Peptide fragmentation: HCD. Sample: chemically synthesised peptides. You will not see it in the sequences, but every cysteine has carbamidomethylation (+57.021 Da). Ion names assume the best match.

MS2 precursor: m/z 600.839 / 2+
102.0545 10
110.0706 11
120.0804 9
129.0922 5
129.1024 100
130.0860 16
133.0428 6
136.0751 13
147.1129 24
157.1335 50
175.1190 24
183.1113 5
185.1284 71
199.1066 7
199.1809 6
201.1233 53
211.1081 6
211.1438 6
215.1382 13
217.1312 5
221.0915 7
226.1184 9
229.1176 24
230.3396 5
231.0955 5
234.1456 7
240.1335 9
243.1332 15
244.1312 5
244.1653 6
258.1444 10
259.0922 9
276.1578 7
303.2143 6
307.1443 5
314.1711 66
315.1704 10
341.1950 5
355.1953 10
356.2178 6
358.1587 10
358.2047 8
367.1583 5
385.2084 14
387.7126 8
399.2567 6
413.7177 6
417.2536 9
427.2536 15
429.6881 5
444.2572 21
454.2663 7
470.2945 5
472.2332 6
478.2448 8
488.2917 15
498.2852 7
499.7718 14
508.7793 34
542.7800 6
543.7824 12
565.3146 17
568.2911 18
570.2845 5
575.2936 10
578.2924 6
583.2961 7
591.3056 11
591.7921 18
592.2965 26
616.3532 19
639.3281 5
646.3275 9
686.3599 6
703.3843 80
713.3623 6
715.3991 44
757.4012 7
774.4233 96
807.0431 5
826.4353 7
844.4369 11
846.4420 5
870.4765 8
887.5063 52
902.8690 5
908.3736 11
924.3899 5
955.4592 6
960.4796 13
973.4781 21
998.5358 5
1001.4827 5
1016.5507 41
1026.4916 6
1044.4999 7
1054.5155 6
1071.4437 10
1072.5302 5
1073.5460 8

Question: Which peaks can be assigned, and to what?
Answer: 147.1129 (y1 +K) | 303.2143 (y2 +R) | 417.2536 (y3 +N) | 488.2917 (y4 +A) | 616.3532 (y5 +Q) | 703.3843 (y6 +S) | 774.4233 (y7 +A) | 387.7126 (y7++) | 887.5063 (y8 +L) | 444.2572 (y8++) | 1016.5507 (y9 +E) | 508.7793 (y9++) | 565.3146 (y10++ +L) | 185.1284 (b2 +AL) | 314.1711 (b3 +E) | 427.2536 (b4 +L) | 498.2852 (b5 +A) | 129.1024 (y1-H2O) | 130.0860 (y1-NH3) | 686.3599 (y6-NH3) | 757.4012 (y7-NH3) | 870.4765 (y8-NH3) | 998.5358 (y9-H2O) | 499.7718 (y9-H2O++) | 157.1335 (a2) | 470.2945 (a5) | 215.1382 (int(LE-CO)) | 243.1332 (int(LE)) | 356.2178 (int(LEL)) | 102.0545 (imm E)

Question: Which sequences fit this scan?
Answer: ALELASQANRK
Confidence in the match: 99%
Likely interfering peptide: DLEEPEKVDK/2 at m/z 601.30, with 229.1176 (b2) | 358.1587 (b3) | 715.3991 (y6) | 844.4369 (y7) | 973.4781 (y8)